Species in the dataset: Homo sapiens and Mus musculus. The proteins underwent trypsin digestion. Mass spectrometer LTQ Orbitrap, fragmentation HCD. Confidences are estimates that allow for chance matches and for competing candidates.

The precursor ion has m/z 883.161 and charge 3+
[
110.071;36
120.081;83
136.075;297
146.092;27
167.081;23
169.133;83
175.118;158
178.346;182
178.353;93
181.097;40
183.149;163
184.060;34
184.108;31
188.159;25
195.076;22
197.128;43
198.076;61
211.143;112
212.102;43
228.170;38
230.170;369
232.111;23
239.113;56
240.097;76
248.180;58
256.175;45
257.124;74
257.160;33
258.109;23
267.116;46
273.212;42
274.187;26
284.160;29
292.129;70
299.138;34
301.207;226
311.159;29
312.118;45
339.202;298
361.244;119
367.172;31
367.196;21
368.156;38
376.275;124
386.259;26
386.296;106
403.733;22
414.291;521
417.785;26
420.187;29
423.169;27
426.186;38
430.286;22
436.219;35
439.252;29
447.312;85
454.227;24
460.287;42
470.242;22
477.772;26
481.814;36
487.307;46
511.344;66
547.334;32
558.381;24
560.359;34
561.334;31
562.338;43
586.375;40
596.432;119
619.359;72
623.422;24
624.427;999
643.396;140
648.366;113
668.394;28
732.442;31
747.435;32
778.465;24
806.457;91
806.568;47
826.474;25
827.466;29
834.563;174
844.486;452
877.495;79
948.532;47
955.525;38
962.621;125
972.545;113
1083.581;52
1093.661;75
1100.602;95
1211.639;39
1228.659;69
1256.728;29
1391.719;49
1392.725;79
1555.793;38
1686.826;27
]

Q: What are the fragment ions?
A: imm Y = 136.075, internal PV-CO = 169.133, y1 = 175.118, internal IP-CO = 183.149, internal PV = 197.128, internal IP = 211.143, tag ion = 230.170, y2-H2O = 256.175, internal QQ = 257.124, y2-NH3 = 257.160, a1 = 273.212, y2 = 274.187, internal PVS = 284.160, internal YQ = 292.129, b1 = 301.207, internal PIQ = 339.202, a2 = 386.296, b2 = 414.291, internal YQQ = 420.187, internal QMY = 423.169, y4 = 460.287, internal PIQM = 470.242, y9-H2O^2 = 477.772, b3 = 511.344, y5 = 561.334, a4 = 596.432, b4 = 624.427, y6 = 648.366, y7 = 747.435, a6 = 806.568, y8-H2O = 826.474, y8-NH3 = 827.466, b6 = 834.563, y8 = 844.486, y9-NH3 = 955.525, b7 = 962.621, y9 = 972.545, y10-NH3 = 1083.581, b8 = 1093.661, y10 = 1100.602, y11-NH3 = 1211.639, y11 = 1228.659, b9 = 1256.728, y12 = 1391.719, y12 iso1 = 1392.725

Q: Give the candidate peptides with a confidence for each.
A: (tmt)-AIPLPIQMYYQQQPVSTSVVR (probable)

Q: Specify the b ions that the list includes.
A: b1, b2, b3, b4, b6, b7, b8 and b9.